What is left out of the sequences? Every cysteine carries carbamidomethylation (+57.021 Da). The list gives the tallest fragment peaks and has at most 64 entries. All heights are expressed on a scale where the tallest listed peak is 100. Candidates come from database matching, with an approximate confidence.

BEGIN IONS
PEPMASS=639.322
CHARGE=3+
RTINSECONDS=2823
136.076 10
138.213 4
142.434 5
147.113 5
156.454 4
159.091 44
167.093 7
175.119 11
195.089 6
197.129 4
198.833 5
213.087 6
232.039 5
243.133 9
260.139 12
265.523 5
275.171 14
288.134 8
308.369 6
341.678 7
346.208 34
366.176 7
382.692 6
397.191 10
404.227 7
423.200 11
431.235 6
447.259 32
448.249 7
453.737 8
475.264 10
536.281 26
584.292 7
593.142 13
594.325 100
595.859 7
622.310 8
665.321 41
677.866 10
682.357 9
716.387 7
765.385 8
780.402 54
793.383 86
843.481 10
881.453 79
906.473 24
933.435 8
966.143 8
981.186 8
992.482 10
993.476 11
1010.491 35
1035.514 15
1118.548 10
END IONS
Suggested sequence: IDHGLEQLETWFTAGAK, probability 99%
Elemental formula: C87H130N22O27; Share of listed intensity explained: 78%; Species: Homo sapiens
Peaks accounted for: 147.113 y(1) | 159.091 imm. W | 167.093 int HG-CO | 195.089 int HG | 243.133 int LE | 260.139 int TW-CO | 275.171 y(3) | 288.134 int TW | 346.208 y(4) | 366.176 b(3) | 397.191 b(7)^2 | 423.200 b(4) | 447.259 y(5) | 453.737 b(8)^2 | 536.281 b(5) | 594.325 y(6) | 665.321 b(6) | 765.385 a(7) | 780.402 y(7) | 793.383 b(7) | 881.453 y(8) | 906.473 b(8) | 992.482 y(9)-H2O | 993.476 y(9)-NH3 | 1010.491 y(9) | 1035.514 b(9) | 1118.548 b(10)-H2O

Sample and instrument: The specimen is from Homo sapiens. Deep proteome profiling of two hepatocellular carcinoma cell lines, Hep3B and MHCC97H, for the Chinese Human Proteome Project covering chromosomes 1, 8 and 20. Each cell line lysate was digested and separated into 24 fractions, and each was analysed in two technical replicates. The sample: run type: fraction series; strain: MHCC97H; material: cells; health: hepatocellular carcinoma; method: Q Exactive, data-dependent LC-MS/MS; fraction: fraction 13. The experiment used HCD for fragmentation.